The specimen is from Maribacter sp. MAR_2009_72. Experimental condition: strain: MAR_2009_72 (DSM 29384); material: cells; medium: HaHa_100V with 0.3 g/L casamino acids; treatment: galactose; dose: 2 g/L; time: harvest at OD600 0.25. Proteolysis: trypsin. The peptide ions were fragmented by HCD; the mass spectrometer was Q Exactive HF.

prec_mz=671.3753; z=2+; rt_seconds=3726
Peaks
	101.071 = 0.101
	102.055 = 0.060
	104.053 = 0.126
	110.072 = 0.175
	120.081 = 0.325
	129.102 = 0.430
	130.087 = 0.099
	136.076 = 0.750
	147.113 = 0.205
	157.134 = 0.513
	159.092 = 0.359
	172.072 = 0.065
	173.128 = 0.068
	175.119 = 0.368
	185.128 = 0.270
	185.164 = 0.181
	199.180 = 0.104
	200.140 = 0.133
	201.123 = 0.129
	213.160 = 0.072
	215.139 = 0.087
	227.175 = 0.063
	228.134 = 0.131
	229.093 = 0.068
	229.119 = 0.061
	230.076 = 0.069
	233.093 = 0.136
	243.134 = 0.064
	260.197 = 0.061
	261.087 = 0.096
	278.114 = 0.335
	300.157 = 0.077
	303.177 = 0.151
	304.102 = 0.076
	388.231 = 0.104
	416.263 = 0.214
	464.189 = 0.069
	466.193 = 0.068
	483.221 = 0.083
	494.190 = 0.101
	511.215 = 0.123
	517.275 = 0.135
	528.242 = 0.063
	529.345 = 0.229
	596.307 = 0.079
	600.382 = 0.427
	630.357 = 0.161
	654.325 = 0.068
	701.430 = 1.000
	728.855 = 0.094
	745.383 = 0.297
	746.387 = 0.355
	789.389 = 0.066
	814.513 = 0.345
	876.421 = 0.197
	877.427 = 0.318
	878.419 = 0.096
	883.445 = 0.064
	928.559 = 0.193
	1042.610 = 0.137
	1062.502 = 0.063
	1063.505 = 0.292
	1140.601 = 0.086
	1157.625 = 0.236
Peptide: ALDNNLTALLQR
Confidence: 0.99
Mods: none; Formula: C57H100N18O19; Calculated mass: 1340.7412 Da; Cleavages seen: 10 of 11
What each peak is: Imm-Q at 101.071, a2 at 157.134, y1 at 175.119, b2 at 185.128, b3 at 300.157, y2 at 303.177, y3 at 416.263, b5-NH3 at 511.215, b5 at 528.242, y4 at 529.345, y5 at 600.382, y6 at 701.430, y7 at 814.513, y8 at 928.559, y10-NH3 at 1140.601, y10 at 1157.625
Looks chimeric with: YNWMDIEAAAR (2+, m/z 670.31): b2 at 278.114, y4 at 388.231, b3 at 464.189, y5 at 517.275, y6 at 630.357, y7 at 745.383, y8 at 876.421, y9 at 1062.502